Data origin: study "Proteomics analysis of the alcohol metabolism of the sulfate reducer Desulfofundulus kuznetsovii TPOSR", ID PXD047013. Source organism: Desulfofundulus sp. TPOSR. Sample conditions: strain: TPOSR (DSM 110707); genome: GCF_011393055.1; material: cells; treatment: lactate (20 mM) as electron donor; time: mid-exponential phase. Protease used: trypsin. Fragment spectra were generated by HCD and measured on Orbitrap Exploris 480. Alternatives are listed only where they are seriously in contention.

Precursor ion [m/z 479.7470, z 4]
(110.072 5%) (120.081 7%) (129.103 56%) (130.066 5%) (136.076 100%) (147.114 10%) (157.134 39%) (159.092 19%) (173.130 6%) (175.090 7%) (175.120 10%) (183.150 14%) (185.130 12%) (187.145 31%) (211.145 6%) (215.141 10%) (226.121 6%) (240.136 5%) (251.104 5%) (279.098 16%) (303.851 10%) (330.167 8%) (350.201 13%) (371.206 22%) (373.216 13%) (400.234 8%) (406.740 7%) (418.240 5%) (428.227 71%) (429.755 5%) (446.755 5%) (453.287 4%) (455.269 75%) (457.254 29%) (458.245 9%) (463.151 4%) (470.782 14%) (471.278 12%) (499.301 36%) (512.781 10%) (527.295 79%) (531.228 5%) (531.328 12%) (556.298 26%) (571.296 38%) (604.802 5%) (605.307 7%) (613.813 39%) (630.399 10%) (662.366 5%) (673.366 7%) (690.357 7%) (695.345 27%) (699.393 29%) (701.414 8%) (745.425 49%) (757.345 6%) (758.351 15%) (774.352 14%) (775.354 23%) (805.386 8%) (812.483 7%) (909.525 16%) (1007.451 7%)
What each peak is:
136.076 → immonium Y
175.120 → y(1)
183.150 → int PL-CO
211.145 → int PL
251.104 → int YD-CO
279.098 → int YD
303.851 → y(8) 3+
350.201 → y(6) 2+
371.206 → b(3)
400.234 → a(4)
406.740 → y(7) 2+
428.227 → b(4)
446.755 → y(8)-NH3 2+
453.287 → int PLKN
455.269 → y(8) 2+
457.254 → y(4)
499.301 → a(5)
512.781 → y(9) 2+
527.295 → b(5)
556.298 → y(10) 2+
571.296 → y(5)
604.802 → y(11)-H2O 2+
605.307 → y(11)-NH3 2+
613.813 → y(11) 2+
662.366 → a(6)
690.357 → b(6)
695.345 → y(12) 2+
699.393 → y(6)
805.386 → b(7)
812.483 → y(7)
909.525 → y(8)
1007.451 → b(9)
Candidates, best first:
1. RVN[Deamidated]GVYDSDPLKNPNAR [0.95]
Modifications: deamidation on N3 | Precursor mass error: +2.1 ppm | Bond coverage: 12 of 16 | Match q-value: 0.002 | Residues whose order the peaks leave open: R1-N3, P14-A16